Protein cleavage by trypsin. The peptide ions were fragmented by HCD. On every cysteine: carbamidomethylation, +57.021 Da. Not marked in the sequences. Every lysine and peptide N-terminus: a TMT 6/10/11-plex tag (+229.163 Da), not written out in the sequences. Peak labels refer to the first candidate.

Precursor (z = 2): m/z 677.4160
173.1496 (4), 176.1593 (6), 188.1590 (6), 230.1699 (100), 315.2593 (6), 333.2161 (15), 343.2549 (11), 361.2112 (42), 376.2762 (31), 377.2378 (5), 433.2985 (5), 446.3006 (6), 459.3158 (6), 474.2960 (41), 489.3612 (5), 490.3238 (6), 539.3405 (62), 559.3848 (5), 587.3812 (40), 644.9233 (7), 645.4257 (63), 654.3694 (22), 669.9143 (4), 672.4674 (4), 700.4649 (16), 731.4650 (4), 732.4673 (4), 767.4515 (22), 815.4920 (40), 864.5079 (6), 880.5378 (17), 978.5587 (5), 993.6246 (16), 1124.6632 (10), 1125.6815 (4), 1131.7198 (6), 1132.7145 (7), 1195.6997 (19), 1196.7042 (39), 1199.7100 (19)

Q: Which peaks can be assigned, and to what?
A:
230.1699,intact tag
539.3405,y2
361.2112,b1
474.2960,b2
815.4920,b5
587.3812,b3
376.2762,y1
654.3694,y3
767.4515,y4
880.5378,y5
700.4649,b4
993.6246,y6
333.2161,a1
446.3006,a2
978.5587,b6
559.3848,a3
672.4674,a4

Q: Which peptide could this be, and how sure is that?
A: MLLIDYK
Chance of being right: 99%

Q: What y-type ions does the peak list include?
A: y1, y2, y3, y4, y5 and y6.